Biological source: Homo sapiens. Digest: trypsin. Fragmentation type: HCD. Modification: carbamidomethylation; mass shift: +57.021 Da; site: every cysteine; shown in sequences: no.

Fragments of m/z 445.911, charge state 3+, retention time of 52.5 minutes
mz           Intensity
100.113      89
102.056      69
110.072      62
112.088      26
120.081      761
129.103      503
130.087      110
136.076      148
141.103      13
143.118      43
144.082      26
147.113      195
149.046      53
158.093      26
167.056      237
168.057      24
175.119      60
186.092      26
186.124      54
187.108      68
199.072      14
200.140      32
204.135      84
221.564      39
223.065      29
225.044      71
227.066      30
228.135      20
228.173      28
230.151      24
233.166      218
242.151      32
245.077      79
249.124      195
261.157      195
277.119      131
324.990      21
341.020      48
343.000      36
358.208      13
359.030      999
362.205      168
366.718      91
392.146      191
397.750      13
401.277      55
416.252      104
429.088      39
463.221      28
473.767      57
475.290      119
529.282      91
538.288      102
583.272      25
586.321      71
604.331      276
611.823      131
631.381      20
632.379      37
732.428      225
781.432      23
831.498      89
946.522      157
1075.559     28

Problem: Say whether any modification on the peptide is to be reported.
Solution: No.

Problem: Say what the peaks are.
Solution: 102.056: imm E, 120.081: imm F, 129.103: y1-H2O, 130.087: y1-NH3, 147.113: y1, 186.124: y2-H2O, 187.108: y2-NH3, 204.135: y2, 227.066: int. ED-H2O, 228.173: int. VK, 233.166: a2, 245.077: int. ED, 249.124: int. FE-CO, 261.157: b2, 277.119: int. FE, 358.208: y7-NH3^2, 362.205: y4, 366.718: y7^2, 392.146: int. FED, 416.252: y8^2, 473.767: y9^2, 475.290: y5, 529.282: b9-H2O^2, 538.288: b9^2, 586.321: y6-H2O, 604.331: y6, 611.823: y11^2, 732.428: y7, 831.498: y8, 946.522: y9

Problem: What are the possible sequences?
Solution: IFEDVKELTGGK
Assignment confidence: 99%
Not ruled out: none close

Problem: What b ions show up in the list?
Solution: b2 and b9.

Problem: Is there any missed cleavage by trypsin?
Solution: The enzyme failed to cut after K6, giving a count of 1.